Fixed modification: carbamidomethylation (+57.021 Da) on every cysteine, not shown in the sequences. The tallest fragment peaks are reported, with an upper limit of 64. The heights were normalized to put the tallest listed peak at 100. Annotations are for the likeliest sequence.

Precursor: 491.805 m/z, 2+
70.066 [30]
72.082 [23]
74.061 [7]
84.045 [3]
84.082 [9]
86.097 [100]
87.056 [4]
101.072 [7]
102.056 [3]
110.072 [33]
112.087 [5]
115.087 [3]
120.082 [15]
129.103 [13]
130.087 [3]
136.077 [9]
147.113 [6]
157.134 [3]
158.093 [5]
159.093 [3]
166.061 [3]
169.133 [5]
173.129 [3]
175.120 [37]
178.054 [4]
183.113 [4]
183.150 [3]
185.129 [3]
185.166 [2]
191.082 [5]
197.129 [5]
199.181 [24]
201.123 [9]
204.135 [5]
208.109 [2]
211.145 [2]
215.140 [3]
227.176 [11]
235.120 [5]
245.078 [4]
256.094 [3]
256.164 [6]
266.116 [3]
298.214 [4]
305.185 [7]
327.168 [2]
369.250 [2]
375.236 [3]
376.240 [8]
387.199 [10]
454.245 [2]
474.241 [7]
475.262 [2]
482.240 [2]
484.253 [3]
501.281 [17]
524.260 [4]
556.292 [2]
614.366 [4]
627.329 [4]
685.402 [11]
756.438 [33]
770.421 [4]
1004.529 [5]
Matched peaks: 70.066 = immonium P; 74.061 = immonium T; 84.045 = immonium Q-NH3; 86.097 = immonium L/I; 101.072 = immonium Q; 112.087 = immonium R-NH3; 157.134 = internal LA-CO; 158.093 = y(1)-NH3; 175.120 = y(1); 183.150 = internal LP-CO; 185.129 = internal LA; 199.181 = a(2); 211.145 = internal LP; 227.176 = b(2); 256.164 = internal LAA; 298.214 = b(3); 327.168 = internal PQT; 369.250 = b(4); 387.199 = y(3)-NH3; 484.253 = y(4)-NH3; 501.281 = y(4); 614.366 = y(5); 685.402 = y(6); 756.438 = y(7)
Candidate peptides:
  LLAALPQTR (confidence 0.99)
Modifications: none
Elemental formula: C44H79N13O12
Protein: histidine kinase (SRIMR7_12860, A0ABY3YZW9)
Protein positions: 189-197
Taxon: Streptomyces rimosus
Precursor neutral mass: 981.595 Da
Order taken from the database: P6-T8

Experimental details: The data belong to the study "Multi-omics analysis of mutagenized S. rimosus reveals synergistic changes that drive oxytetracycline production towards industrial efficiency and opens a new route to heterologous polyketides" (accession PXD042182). The sample was obtained from Streptomyces rimosus subsp. rimosus. Sample conditions: material: cells. Proteolysis: trypsin. The measurements were made on Q Exactive HF. Fragment m/z values are singly charged equivalents where a charge could be assigned, and as recorded otherwise.